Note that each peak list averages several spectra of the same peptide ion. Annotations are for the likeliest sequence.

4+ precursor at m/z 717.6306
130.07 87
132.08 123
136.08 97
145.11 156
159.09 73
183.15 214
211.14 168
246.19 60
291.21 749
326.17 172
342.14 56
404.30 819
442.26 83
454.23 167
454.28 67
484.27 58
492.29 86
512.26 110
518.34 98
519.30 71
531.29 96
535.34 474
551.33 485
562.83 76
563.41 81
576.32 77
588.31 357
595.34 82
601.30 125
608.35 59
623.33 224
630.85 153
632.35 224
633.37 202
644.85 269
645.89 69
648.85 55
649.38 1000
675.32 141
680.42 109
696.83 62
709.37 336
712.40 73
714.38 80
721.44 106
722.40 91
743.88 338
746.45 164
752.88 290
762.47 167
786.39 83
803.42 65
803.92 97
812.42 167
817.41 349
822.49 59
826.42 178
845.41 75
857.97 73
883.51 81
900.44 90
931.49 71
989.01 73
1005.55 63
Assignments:
whole tag	145.11
int(PL-CO)	183.15
int(PL)	211.14
y1	291.21
int(PLD)	326.17
y2	404.30
b7^2+	531.29
y3	535.34
b8^2+	588.31
y4-NH3	632.35
b9^2+	644.85
y20^4+	648.85
y4	649.38
b5	675.32
b10^2+	709.37
b11-H2O^2+	743.88
b11^2+	752.88
y5	762.47
b12-H2O^2+	817.41
b12^2+	826.42
b14^2+	931.49
b15^2+	989.01
Best hit: (+144.10)-MNLGDK(+144.10)NNLESFPLDELNMLK(+144.10)
Estimated probability: 0.99
Elemental formula: C117[13C]9H207N30[15N]3O38S2; Theoretical neutral mass: 2866.4934 Da; Intensity explained: 60%; Cleavages seen: 15 of 20; Taxon: Plasmodium falciparum

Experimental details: Sampled organism(s): Plasmodium falciparum. Which fragmentation method? HCD.